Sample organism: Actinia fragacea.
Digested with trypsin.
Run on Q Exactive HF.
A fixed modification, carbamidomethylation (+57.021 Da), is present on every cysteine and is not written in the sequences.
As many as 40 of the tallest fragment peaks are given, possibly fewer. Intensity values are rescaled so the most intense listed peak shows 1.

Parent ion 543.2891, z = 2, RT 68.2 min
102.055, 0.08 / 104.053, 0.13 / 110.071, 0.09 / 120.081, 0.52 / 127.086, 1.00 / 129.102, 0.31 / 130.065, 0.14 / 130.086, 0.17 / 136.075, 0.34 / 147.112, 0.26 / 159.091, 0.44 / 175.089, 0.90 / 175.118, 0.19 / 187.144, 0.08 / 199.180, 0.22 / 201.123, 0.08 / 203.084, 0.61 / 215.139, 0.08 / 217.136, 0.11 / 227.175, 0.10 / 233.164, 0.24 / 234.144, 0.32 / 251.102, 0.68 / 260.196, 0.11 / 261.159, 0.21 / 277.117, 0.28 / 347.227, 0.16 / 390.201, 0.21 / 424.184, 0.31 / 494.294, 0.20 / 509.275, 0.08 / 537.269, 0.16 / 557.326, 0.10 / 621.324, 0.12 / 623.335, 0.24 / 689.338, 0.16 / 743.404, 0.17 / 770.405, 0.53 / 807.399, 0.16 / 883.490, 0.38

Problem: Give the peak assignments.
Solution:
y(1)+	147.112
y(2)+	234.144
y(3)+	347.227
y(4)+	494.294
y(5)+	623.335
y(6)+	770.405
y(7)+	883.490
b(2)+	203.084
y(1)-H2O+	129.102
y(1)-NH3+	130.086
a(2)+	175.089
internal IS	201.123
internal LF-CO	233.164
internal LF	261.159
internal FE	277.117
internal LFE	390.201
internal FEF	424.184
internal LFEF	537.269
imm E	102.055
imm M	104.053
imm F	120.081

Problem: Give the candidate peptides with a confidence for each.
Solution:
1. AMLFEFISK (prob. 99%)